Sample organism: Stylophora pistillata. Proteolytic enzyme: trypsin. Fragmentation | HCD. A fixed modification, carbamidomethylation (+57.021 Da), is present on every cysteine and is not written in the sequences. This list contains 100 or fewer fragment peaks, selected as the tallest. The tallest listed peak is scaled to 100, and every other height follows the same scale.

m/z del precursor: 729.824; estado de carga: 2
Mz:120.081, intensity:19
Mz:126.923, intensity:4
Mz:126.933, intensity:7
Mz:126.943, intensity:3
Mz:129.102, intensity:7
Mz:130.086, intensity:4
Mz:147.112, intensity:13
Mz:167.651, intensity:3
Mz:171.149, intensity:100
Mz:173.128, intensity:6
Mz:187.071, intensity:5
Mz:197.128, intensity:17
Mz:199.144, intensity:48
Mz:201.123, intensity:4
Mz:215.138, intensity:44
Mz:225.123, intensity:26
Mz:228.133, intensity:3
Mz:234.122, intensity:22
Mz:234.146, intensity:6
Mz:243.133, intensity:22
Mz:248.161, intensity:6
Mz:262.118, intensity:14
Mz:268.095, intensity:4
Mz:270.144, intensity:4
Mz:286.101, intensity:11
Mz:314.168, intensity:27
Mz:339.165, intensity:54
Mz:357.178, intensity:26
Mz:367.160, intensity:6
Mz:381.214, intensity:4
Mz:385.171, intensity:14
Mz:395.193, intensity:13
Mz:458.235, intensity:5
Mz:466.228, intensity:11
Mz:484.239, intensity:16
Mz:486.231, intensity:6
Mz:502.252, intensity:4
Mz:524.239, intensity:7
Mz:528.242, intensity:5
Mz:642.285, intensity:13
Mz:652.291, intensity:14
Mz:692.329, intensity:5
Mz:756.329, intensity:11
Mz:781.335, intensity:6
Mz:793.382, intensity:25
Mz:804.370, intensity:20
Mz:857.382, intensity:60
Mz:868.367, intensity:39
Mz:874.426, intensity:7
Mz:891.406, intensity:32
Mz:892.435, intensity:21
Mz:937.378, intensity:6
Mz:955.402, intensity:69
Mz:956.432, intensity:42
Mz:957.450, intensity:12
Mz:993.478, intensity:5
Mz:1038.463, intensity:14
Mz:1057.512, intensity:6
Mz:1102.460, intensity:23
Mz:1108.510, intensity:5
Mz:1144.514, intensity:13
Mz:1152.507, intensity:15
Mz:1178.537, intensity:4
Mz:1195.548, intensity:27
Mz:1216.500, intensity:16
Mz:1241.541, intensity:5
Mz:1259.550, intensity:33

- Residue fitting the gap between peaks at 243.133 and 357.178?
  The gap equals 114.045 and corresponds to asparagine (N), which has a residue mass of 114.043.

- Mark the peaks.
  955.402 y8
339.165 b3-H2O
215.138 a2
868.367 y7
891.406 y8-CH4SO
225.123 b2-H2O
357.178 b3
1102.460 y9
243.133 b2
804.370 y7-CH4SO
120.081 immonium F
1216.500 y10
1152.507 y10-CH4SO
1038.463 y9-CH4SO
652.291 y5
147.112 y1
395.193 y3
524.239 y4
129.102 y1-H2O
937.378 y8-H2O
781.335 y6
248.161 y2
486.231 b4-H2O
130.086 y1-NH3

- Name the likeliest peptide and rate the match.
  ELNFSSEQEM[Oxidation]TK
Est. probability: 99%
Probably mixed in: VVDSTVTNNM[Oxidation]FSK/2 at m/z 729.35, with b2 199.144, y2 234.146, b3 314.168, y3 381.214, b5 502.252, y5 642.285, y6 756.329, y7 857.382, y11 1259.550